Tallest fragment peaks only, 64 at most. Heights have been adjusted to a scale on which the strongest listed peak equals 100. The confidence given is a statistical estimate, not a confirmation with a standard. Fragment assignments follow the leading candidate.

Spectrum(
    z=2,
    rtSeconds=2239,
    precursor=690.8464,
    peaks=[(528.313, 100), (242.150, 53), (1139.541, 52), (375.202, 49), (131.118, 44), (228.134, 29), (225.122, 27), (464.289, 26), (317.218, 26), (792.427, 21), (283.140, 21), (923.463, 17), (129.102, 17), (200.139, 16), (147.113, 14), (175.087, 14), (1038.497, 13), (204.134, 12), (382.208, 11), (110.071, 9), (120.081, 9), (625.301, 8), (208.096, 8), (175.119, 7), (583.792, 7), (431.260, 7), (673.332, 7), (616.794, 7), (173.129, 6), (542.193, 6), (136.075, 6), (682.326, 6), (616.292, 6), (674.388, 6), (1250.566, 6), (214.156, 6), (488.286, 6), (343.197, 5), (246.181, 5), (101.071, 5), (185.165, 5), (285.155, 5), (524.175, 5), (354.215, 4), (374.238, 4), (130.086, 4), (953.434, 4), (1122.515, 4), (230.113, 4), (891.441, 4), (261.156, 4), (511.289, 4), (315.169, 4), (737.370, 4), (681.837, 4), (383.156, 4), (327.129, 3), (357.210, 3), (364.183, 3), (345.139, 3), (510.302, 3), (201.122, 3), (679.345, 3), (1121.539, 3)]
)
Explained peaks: 147.113 y1 +K, 246.181 y2 +V, 374.238 y3 +Q, 431.260 y4 +G, 528.313 y5 +P, 792.427 y7 +TY, 923.463 y8 +M, 1038.497 y9 +D, 1139.541 y10 +T, 242.150 b2 +IQ, 343.197 b3 +T, 129.102 y1-H2O, 130.086 y1-NH3, 357.210 y3-NH3, 511.289 y5-NH3, 1121.539 y10-H2O, 1122.515 y10-NH3, 1250.566 y11-NH3, 625.301 y11-H2O++, 225.122 b2-NH3, 214.156 a2, 681.837 p-H2O++, 682.326 p-NH3++, 200.139 internal QV-CO, 228.134 internal QV, 230.113 internal QT, 283.140 internal PGQ, 285.155 internal GQV, 327.129 internal QTD-H2O, 345.139 internal QTD, 382.208 internal PGQV, 101.071 Q immonium, 136.075 Y immonium
Top hit: IQTDMTYPGQVK (confidence 99%)
Elemental formula: C60H97N15O20S
Monoisotopic mass: 1379.6755 Da
Precursor mass error: +2.0 ppm
Intensity explained: 62%
Bonds covered: 9 of 11
Neutral mass: 1379.678 Da
Residues the ladder does not order: I1-Q2, T6-Y7

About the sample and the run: Species: Maribacter sp. MAR_2009_72. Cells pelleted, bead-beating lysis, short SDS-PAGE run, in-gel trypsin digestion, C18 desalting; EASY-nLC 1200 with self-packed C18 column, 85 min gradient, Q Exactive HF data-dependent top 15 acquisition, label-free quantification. Recorded for this sample: strain: MAR_2009_72 (DSM 29384); material: cells; medium: HaHa_100V with 0.3 g/L casamino acids; treatment: galactose; dose: 2 g/L; time: harvest at OD600 0.25. Enzyme: trypsin. Instrument used: Q Exactive HF. Fragmentation used: HCD.